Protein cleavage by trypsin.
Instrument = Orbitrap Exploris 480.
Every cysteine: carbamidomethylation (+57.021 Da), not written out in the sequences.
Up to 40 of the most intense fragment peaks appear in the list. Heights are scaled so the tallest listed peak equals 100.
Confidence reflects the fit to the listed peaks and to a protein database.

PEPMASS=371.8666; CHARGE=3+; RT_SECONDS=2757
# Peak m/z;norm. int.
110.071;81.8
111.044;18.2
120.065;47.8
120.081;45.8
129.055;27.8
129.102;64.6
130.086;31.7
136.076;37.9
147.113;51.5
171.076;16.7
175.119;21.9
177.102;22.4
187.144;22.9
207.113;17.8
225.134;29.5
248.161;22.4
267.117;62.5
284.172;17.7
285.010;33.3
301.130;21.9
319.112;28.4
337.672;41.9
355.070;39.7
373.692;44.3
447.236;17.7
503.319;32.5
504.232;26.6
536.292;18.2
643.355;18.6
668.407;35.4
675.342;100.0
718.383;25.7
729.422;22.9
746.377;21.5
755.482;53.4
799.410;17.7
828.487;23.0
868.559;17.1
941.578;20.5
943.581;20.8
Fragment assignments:
| m/z | ion |
|---|---|
| 147.11 | y1+ |
| 284.17 | y2+ |
| 447.24 | y3+ |
| 643.36 | y5+ |
| 129.10 | y1-H2O+ |
| 130.09 | y1-NH3+ |
| 207.11 | a2+ |
| 110.07 | immonium H |
| 120.08 | immonium F |
| 136.08 | immonium Y |
Sequences that fit:
1. SFHVPVYHK, fair
Observed mass: 1112.578 Da